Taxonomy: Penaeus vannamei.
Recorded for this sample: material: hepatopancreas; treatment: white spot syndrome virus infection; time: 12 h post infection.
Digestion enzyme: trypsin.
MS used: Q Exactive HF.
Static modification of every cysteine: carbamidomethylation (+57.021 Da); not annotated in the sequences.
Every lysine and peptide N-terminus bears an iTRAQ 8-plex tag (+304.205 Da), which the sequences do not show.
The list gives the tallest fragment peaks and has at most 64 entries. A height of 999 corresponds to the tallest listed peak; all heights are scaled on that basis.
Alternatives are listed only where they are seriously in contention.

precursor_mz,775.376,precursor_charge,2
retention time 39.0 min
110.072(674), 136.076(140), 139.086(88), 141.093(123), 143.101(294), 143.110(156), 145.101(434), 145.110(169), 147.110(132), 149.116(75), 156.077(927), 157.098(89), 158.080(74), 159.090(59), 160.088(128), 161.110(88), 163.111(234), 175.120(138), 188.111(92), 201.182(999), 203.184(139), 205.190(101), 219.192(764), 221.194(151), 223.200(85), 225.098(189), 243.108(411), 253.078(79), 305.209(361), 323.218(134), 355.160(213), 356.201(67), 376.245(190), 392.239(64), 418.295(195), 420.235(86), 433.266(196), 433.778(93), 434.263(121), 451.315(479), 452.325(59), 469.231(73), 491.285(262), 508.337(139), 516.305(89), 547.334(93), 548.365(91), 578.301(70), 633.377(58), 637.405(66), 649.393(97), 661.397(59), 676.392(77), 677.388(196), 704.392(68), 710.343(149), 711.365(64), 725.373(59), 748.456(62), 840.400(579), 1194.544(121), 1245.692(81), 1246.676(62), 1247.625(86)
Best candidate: ADSFDPAADLSH (99%)
Elemental formula: C60[13C]7H100N17[15N]O24; Explained intensity: 35%; Backbone bonds with an ion: 8 of 11; Measured neutral mass: 1548.737 Da; Peptide ends: one end was not made by the enzyme; Order not shown by the fragments: P6-D9
Matched peaks: 156.077 [y1], 110.072 [imm. H], 840.400 [b5], 243.108 [y2], 305.209 [cleaved tag], 491.285 [b2], 355.160 [DPAA internal], 376.245 [b1], 225.098 [y2-H2O], 710.343 [y7], 1194.544 [b9], 578.301 [b3], 725.373 [b4]